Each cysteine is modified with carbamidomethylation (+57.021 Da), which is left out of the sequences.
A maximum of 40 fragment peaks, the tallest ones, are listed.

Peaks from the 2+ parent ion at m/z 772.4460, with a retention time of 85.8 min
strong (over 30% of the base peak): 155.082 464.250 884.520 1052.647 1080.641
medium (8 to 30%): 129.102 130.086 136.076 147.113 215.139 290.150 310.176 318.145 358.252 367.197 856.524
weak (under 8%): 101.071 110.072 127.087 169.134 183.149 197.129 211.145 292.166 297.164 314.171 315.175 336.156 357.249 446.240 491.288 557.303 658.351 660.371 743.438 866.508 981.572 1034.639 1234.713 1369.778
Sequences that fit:
- ELTGRTLLPVPGYK (near certain, 99%)
Mods: none | Molecular formula: C71H118N18O20 | Monoisotopic mass: 1542.8770 Da | Backbone bonds with an ion: 8 of 13 | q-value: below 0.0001 | Protein match: Valine--tRNA ligase (Vars1, Q9Z1Q9) | Location: 493-506 | Protein's organism: Mus musculus | Measured neutral mass: 1542.877 Da | Residues the ladder does not order: E1-R5
Matched peaks:
  127.087 internal-PG-CO
  129.102 y1-H2O
  130.086 y1-NH3
  136.076 immonium Y
  147.113 y1
  155.082 internal-PG
  169.134 internal-PV-CO
  183.149 internal-LP-CO
  197.129 internal-PV
  211.145 internal-LP
  215.139 a2
  292.166 y2-H2O
  310.176 y2
  315.175 internal-TGR
  318.145 internal-PGY
  367.197 y3
  446.240 y4-H2O
  464.250 y4
  491.288 b9++
  557.303 b5
  658.351 b6
  660.371 y6
  856.524 a8
  866.508 b8-H2O
  884.520 b8
  981.572 b9
  1052.647 a10
  1080.641 b10
  1234.713 b12

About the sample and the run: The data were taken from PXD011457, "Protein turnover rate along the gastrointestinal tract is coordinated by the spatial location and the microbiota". Derived from Mus musculus. The sample: fraction: SAX fraction pH 11. Proteins were cut into peptides with trypsin. Fragmentation type: HCD.